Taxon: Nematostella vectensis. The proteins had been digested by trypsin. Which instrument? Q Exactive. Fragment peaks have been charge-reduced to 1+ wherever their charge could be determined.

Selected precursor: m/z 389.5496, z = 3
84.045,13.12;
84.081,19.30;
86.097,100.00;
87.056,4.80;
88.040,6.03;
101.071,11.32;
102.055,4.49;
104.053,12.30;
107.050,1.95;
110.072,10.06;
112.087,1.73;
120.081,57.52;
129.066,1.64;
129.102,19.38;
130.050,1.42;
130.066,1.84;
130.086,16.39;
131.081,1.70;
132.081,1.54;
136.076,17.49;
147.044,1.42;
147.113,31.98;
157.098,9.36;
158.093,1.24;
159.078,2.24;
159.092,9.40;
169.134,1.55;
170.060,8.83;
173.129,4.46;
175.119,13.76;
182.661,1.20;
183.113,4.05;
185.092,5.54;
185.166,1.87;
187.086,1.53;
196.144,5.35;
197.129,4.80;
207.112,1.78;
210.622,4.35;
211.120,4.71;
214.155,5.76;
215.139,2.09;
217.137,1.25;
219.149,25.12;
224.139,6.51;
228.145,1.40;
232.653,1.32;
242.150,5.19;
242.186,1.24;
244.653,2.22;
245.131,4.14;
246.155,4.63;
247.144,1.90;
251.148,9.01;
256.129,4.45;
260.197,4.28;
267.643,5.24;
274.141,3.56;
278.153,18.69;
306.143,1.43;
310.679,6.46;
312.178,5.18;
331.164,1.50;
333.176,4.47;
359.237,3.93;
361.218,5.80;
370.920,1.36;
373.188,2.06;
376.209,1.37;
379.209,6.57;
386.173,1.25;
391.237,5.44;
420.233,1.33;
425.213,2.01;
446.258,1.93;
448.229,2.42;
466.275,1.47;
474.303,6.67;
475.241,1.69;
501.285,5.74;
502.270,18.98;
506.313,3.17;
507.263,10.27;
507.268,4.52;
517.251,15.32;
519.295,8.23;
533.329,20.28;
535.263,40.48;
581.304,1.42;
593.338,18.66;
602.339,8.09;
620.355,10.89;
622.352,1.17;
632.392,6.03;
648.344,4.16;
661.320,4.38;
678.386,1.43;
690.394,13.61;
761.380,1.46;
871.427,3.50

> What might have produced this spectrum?
ARGYSIQIMK
Conf.: 99%

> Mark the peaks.
y1	147.113
y2	278.153
y3	391.237
y4	519.295
b2	228.145
b4	448.229
b5	535.263
b6	648.344
y1-H2O	129.102
y1-NH3	130.086
y4-H2O	501.285
y4-NH3	502.270
b2-NH3	211.120
b5-H2O	517.251
a4	420.233
a5	507.268
a6	620.355
internal-QIM	373.188
Q-NH3 immonium	84.045
K-NH3 immonium	84.081
L/I immonium	86.097
Q immonium	101.071
M immonium	104.053
R-NH3 immonium	112.087
Y immonium	136.076

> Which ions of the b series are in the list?
b2, b4, b5 and b6.

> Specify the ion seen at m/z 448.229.
m/z 448.229 is assigned as b4, that is, the first 4 residues (ARGY), charge 1+.

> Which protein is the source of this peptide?
60S ribosomal protein L18a (NEMVEDRAFT_v1g163400, A7RW50), residues 119 to 128.

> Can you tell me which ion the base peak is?
Ion L/I immonium is the peak at m/z 86.097: the immonium ion of leucine or isoleucine.